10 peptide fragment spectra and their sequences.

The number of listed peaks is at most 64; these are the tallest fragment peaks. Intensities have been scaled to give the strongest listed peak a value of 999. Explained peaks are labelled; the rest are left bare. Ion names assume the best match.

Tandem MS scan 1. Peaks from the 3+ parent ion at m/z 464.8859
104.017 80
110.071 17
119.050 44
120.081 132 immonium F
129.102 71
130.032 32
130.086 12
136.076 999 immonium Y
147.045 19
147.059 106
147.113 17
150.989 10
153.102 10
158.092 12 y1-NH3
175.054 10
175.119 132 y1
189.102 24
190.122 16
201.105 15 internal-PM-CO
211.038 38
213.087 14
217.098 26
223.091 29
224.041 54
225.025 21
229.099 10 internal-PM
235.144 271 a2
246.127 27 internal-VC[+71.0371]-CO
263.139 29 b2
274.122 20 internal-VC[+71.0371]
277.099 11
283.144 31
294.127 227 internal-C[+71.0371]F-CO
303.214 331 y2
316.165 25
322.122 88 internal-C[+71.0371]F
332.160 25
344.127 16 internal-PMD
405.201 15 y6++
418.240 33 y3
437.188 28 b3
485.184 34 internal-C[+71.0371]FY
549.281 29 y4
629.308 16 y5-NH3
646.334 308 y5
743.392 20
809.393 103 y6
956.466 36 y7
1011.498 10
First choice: YVC[+71.0371]FYPMDKR [0.90]
Precursor neutral mass: 1391.636 Da

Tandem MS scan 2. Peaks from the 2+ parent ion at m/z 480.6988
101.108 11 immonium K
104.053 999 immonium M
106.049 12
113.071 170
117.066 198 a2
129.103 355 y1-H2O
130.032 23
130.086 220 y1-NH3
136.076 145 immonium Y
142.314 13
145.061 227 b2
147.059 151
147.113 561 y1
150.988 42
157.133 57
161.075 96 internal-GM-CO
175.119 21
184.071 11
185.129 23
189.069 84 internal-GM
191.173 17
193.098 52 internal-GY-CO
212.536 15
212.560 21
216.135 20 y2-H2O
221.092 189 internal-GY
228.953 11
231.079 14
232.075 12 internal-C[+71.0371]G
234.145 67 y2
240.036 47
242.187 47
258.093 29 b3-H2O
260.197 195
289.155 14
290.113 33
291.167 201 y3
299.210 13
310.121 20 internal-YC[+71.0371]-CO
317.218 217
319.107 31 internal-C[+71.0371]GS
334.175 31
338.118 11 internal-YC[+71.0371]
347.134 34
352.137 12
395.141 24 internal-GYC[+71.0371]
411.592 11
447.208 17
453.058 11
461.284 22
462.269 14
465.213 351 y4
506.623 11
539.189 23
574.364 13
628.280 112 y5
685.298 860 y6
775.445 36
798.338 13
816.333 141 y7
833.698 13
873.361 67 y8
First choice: SGMGYC[+71.0371]GSK [0.90]
Precursor neutral mass: 959.383 Da

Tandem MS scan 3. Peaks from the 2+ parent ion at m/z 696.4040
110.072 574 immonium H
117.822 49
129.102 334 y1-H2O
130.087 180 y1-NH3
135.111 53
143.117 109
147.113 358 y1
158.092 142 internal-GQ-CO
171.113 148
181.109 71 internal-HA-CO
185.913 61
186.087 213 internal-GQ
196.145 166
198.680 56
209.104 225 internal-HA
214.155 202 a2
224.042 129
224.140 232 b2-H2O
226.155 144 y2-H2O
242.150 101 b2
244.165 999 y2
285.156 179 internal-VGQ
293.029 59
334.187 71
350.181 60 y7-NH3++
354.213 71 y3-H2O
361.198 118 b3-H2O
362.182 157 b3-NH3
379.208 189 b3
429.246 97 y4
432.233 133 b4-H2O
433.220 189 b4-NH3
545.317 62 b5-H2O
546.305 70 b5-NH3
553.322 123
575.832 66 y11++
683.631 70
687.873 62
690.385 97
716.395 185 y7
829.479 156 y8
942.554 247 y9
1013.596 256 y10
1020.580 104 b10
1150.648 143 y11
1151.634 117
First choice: QLHALLSTVGQPK [0.99]
Modifications: none
Matched intensity: 82%
Precursor neutral mass: 1390.793 Da

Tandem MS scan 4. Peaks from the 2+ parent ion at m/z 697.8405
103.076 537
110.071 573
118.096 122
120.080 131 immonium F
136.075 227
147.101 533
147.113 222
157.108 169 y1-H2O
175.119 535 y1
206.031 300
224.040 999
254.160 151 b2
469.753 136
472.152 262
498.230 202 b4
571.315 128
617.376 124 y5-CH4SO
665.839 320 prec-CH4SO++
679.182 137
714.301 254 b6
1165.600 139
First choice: RPEDTDM(+15.99)VIFR [0.90]
Modifications: oxidation on M7
Matched intensity: 30%
Precursor neutral mass: 1393.666 Da

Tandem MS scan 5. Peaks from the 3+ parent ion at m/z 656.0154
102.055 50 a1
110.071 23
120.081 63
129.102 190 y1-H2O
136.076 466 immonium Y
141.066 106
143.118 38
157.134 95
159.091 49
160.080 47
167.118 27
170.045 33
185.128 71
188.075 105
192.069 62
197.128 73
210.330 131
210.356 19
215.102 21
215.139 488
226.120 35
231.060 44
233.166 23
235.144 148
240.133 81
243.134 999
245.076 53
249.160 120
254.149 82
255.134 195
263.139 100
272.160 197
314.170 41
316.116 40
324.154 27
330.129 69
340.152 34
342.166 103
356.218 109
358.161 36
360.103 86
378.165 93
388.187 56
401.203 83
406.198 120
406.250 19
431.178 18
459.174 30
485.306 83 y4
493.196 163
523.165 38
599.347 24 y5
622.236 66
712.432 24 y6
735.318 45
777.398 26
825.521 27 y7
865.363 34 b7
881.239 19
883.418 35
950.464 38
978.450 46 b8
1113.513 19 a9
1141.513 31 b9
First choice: EYREETGIYIINPQLK [0.90]
Modifications: none
Matched intensity: 17%
Precursor neutral mass: 1965.024 Da

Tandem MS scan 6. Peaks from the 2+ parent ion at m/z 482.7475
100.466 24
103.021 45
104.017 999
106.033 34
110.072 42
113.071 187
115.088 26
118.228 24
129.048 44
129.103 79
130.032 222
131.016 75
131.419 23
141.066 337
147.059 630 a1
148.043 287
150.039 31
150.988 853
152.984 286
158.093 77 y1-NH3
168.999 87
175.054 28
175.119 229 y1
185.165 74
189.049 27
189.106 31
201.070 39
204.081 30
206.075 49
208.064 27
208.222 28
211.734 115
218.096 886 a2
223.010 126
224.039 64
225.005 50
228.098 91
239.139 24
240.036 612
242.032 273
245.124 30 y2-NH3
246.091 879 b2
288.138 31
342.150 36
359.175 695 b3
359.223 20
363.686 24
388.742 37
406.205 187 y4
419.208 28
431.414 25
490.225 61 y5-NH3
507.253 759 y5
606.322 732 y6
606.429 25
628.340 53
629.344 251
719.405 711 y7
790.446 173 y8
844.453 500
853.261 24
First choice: C[+71.0371]ALVTGSSR [0.90]
Precursor neutral mass: 963.480 Da

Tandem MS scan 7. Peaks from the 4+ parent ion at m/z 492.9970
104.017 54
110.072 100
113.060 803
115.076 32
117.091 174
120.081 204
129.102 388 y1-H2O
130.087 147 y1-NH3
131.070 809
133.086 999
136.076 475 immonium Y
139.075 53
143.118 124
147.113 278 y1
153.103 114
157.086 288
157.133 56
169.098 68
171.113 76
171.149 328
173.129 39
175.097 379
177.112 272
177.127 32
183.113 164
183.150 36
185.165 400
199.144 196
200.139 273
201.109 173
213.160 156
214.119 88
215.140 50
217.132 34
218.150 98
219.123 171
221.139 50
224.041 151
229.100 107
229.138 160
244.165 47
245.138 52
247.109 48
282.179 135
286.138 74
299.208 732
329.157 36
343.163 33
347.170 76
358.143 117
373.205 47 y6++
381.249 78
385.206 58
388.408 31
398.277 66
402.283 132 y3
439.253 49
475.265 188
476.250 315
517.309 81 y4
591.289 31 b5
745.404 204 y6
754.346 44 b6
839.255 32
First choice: DGYRVYPMEIPMDVRK [0.90]
Modifications: none
Matched intensity: 16%
Precursor neutral mass: 1967.959 Da

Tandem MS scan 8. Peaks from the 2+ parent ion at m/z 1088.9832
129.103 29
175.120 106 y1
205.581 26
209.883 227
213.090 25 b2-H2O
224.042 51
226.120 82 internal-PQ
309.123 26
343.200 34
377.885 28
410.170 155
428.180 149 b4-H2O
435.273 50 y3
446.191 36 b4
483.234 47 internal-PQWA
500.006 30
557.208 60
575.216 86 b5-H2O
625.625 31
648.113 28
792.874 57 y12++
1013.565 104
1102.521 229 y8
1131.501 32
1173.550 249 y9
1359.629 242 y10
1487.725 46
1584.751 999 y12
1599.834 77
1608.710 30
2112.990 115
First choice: ETNTM[+15.9949]PQWAGSC[+71.0371]WYFLR [0.90]
Precursor neutral mass: 2175.952 Da

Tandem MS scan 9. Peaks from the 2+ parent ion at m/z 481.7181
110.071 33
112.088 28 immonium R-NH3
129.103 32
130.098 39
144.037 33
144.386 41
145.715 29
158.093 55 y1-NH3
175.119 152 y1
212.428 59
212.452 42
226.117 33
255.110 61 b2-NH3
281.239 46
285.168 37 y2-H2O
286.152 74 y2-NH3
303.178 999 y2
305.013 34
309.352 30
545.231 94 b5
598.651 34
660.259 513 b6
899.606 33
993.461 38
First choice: DRESGDQR [0.90]
Modifications: none
Matched intensity: 78%
Precursor neutral mass: 961.422 Da

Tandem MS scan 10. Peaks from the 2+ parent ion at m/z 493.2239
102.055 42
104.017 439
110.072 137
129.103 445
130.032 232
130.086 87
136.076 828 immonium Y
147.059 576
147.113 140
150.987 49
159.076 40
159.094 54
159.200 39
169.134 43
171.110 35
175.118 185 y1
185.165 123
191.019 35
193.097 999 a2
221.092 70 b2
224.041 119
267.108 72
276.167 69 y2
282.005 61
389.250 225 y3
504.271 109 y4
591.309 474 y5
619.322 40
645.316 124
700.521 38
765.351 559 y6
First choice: GYC[+71.0371]SDITR [0.90]
Precursor neutral mass: 984.433 Da

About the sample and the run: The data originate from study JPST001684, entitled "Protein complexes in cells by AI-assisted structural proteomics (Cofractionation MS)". This one is from Bacillus subtilis subsp. subtilis str. 168. Cleavage enzyme: trypsin. Instrument for these spectra: Q Exactive.